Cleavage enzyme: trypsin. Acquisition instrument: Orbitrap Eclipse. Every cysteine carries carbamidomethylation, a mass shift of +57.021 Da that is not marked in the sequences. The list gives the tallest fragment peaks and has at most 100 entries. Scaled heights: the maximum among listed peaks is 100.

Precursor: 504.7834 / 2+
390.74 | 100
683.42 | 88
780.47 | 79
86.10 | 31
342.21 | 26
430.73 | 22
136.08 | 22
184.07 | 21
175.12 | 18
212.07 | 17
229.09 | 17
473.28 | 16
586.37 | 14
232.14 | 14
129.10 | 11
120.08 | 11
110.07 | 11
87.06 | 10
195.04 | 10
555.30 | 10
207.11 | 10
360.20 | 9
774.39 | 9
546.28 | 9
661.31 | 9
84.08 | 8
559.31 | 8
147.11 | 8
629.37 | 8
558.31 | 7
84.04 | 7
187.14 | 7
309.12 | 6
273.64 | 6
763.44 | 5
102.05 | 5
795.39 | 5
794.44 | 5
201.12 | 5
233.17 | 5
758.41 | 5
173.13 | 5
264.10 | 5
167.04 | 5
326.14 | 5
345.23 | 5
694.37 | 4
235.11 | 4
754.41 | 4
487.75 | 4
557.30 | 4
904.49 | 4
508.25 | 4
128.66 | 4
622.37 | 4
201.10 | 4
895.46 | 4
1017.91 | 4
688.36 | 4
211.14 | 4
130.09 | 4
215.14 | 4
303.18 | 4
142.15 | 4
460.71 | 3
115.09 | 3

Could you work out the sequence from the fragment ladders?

With m/z 504.7834 and charge 2+, the precursor has a neutral mass of 1007.552 Da.

From the C-terminus, the y series, with water plus one proton (19.018) as its origin:
y1 175.12: +156.10 = R
y3 360.20: +185.08 = a gap (could be A + N, or G + Q, in either order)
y4 473.28: +113.08 = L/I
y5 586.37: +113.09 = L/I
y6 683.42: +97.05 = P
y7 780.47: +97.05 = P
End of the y ladder to MH+: 228.09 = a gap (could be M + P, or N + N, in either order)

b series | from N-terminus | start H+ (1.007):
b2 229.09: +228.08 = a gap (could be M + P, or N + N, in either order)
b3 326.14: +97.05 = P

These singly charged ions give only part of the sequence: <228.08>PPLL<185.08>R. Mass does not tell L from I, so L stands for either.

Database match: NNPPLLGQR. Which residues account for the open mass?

228.08 = NN (calculated 228.086)
185.08 = GQ (calculated 185.080)
Its calculated mass is 1007.551 Da, and the precursor gives 1007.552.

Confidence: 0.99
Fragment matches:
| m/z | ion |
|---|---|
| 84.04 | imm(Q-17) |
| 86.10 | imm(L/I) |
| 87.06 | a(1) |
| 175.12 | y(1) |
| 201.10 | a(2) |
| 211.14 | internal PL |
| 212.07 | b(2)-17 |
| 229.09 | b(2) |
| 309.12 | b(3)-17 |
| 326.14 | b(3) |
| 342.21 | y(6)^2+ |
| 360.20 | y(3) |
| 390.74 | y(7)^2+ |
| 473.28 | y(4) |
| 586.37 | y(5) |
| 683.42 | y(6) |
| 763.44 | y(7)-17 |
| 780.47 | y(7) |